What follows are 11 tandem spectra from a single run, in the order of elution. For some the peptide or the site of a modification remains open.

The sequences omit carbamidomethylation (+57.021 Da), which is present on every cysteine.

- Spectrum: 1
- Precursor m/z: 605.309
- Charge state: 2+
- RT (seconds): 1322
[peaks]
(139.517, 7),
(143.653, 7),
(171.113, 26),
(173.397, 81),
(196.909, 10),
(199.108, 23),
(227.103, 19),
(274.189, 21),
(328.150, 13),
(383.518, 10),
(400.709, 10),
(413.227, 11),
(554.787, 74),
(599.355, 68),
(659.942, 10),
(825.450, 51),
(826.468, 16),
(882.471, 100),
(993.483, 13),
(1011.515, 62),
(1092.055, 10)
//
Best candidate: unassigned

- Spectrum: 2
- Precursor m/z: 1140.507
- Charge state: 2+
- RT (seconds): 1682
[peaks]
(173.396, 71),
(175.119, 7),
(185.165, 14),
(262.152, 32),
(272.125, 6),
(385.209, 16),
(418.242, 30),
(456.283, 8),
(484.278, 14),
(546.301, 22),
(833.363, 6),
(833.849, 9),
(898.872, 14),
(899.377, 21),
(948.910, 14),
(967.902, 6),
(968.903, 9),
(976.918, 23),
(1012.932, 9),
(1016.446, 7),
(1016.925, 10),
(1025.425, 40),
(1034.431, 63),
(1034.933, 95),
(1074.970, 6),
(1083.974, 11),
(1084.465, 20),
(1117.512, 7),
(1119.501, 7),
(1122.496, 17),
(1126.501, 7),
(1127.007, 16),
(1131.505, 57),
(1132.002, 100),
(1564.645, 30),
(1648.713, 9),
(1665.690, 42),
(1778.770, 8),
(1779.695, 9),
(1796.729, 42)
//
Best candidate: no peptide assigned

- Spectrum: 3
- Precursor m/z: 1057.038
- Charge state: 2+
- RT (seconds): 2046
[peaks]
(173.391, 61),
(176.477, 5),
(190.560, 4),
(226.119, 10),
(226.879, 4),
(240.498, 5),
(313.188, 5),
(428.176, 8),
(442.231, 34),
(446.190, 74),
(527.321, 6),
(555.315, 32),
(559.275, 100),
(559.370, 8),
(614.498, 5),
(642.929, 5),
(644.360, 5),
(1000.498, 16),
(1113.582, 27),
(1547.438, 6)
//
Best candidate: no reliable match

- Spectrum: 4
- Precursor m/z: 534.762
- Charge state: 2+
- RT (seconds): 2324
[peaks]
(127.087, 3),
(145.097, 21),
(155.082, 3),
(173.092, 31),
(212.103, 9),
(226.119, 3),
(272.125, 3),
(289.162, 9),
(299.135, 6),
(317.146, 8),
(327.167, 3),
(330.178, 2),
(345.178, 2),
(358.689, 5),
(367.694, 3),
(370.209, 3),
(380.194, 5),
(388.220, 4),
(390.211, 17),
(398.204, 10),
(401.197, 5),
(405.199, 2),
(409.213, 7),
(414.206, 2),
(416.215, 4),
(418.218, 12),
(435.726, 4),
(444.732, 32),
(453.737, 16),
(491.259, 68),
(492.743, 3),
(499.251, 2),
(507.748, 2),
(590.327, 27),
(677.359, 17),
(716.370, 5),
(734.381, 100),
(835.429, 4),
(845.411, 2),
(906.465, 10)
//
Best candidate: none found

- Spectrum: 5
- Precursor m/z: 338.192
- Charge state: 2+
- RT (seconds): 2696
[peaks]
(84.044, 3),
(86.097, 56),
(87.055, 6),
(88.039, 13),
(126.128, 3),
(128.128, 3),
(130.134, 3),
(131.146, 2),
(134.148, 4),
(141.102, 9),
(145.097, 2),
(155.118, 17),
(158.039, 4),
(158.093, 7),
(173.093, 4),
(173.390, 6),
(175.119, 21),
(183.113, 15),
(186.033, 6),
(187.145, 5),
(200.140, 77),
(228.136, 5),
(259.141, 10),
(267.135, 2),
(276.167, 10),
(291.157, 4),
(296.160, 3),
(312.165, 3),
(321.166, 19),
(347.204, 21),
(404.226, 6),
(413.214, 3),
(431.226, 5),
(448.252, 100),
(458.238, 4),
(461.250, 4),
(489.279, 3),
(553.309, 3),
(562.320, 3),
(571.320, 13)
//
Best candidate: unassigned

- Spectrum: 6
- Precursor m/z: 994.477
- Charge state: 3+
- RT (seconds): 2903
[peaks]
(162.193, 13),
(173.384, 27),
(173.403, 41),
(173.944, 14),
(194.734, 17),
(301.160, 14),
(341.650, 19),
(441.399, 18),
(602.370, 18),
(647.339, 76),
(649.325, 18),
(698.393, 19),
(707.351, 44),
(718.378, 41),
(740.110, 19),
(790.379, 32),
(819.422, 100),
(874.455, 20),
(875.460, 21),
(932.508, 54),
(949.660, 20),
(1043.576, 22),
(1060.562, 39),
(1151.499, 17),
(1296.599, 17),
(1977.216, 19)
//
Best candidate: unassigned

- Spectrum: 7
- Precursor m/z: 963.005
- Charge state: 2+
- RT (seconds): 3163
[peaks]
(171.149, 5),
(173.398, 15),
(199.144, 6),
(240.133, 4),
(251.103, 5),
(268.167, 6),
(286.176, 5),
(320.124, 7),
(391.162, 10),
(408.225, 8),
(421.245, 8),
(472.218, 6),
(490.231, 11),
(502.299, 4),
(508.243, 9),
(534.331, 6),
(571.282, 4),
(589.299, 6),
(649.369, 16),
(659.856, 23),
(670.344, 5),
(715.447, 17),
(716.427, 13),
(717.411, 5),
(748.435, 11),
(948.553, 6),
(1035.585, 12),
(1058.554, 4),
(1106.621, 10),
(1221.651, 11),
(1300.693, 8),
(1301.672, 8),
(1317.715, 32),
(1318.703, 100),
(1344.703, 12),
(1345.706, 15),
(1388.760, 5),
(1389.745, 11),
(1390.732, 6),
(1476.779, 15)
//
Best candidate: no confident match

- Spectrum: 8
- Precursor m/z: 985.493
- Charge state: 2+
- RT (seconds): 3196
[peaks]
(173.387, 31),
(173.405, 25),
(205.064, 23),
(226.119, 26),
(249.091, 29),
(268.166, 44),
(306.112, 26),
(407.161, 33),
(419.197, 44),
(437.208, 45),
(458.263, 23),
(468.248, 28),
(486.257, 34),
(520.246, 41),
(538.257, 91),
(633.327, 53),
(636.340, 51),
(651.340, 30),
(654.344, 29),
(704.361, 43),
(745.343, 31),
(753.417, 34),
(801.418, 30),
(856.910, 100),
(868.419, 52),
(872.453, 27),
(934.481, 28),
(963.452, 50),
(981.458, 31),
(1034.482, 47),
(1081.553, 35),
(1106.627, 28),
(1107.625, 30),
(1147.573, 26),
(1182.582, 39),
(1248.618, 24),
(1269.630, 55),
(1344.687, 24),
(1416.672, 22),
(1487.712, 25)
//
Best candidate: no peptide assigned

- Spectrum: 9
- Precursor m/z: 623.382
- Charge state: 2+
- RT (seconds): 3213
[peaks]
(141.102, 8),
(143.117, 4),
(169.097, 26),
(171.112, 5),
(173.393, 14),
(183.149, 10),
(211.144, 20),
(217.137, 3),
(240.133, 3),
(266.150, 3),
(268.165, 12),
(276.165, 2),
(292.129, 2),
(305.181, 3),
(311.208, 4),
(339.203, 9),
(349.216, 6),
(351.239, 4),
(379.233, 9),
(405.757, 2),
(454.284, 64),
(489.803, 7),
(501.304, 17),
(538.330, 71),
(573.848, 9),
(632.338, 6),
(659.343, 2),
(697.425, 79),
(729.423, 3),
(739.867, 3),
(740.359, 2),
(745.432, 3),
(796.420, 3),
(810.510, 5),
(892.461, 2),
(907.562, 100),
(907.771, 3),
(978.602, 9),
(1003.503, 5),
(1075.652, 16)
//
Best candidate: no reliable match

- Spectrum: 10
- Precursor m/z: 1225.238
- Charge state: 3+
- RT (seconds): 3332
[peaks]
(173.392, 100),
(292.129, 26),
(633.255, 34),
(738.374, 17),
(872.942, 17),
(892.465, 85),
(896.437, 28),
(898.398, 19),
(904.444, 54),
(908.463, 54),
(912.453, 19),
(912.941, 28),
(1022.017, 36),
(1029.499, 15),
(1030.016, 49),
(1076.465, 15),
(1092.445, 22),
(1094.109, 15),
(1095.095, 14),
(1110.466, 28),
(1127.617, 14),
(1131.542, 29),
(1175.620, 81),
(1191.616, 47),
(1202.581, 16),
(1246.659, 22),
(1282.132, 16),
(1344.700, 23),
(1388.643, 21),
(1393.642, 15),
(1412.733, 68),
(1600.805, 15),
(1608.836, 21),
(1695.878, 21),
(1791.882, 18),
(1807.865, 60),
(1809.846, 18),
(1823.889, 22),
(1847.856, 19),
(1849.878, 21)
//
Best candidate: no peptide assigned

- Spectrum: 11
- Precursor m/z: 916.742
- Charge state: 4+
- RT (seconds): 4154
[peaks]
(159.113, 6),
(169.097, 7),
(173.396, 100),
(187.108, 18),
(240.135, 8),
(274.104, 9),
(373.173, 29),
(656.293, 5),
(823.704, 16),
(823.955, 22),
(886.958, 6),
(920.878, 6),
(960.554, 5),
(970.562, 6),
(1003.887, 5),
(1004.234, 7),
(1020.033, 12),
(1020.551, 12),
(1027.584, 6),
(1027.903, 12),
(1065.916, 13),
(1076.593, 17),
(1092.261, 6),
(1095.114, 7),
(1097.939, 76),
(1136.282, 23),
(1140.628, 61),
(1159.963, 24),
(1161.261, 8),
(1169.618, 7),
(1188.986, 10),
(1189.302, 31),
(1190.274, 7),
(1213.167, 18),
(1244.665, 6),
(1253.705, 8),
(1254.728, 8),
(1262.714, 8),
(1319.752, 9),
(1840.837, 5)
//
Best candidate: VSADPDAELEIVHVDLLTGSVLHLPVIEIVGEER
Reliability: 0.90
What each peak is: 159.113 = a2; 169.097 = b2-H2O; 187.108 = b2; 240.135 = b3-H2O; 274.104 = internal SAD; 373.173 = b4; 656.293 = b7; 960.554 = y26+++; 1095.114 = y20++; 1097.939 = y30+++; 1136.282 = y31+++; 1140.628 = y10; 1159.963 = y32+++; 1188.986 = y33+++; 1213.167 = y22++; 1253.705 = y11; 1262.714 = y23++

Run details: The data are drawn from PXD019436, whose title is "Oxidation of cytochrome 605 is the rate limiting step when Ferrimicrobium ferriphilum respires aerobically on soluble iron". The sample was taken from Ferrimicrobium acidiphilum DSM 19497. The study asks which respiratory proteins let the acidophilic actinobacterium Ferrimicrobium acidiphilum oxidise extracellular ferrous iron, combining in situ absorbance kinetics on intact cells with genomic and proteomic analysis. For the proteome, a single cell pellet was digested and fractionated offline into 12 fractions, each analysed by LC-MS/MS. Experimental condition: run type: fraction series; strain: DSM 19497; material: cells; fraction: basic reverse phase fraction 01. Enzyme used for proteolysis: trypsin. Data were collected with HCD fragmentation on Orbitrap Fusion.